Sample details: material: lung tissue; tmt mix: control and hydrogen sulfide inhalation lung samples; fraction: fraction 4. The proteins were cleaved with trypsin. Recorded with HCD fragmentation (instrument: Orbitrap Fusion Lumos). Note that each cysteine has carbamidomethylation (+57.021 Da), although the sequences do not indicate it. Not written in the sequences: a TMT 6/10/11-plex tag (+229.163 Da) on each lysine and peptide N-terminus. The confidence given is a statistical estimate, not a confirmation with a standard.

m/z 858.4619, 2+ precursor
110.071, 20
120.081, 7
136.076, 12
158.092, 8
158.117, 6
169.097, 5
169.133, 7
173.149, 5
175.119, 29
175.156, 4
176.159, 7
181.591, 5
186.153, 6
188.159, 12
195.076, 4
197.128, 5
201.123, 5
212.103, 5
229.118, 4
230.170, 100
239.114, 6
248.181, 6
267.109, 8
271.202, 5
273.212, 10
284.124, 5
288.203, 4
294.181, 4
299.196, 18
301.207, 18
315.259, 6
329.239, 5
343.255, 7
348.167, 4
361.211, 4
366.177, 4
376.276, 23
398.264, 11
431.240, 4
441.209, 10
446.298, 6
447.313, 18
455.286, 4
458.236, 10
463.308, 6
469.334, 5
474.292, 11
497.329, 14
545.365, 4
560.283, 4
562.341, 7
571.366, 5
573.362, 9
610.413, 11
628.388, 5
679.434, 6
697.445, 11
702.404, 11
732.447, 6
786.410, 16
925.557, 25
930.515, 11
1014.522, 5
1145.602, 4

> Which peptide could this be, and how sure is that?
* PFVELDTNLPADR, probability 0.99

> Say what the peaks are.
y1 +R (175.119), y4 +PAD (458.236), y7 +TNL (786.410), y9 +LD (1014.522), b2 +PF (474.292), b3 +V (573.362), b4 +E (702.404), b6 +LD (930.515), b8 +TN (1145.602), y1-NH3 (158.092), y4-NH3 (441.209), a2 (446.298), a3 (545.365), PAD internal (284.124), imm F (120.081), tag ion (230.170)

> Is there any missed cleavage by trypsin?
Zero missed sites.

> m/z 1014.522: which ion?
You are looking at y9 at m/z 1014.522, which corresponds to the last 9 residues (LDTNLPADR), charge 1+.

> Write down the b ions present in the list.
b2, b3, b4, b6 and b8.

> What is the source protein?
D-dopachrome decarboxylase (DDT, A0A8W4FG18), residues 2 to 14.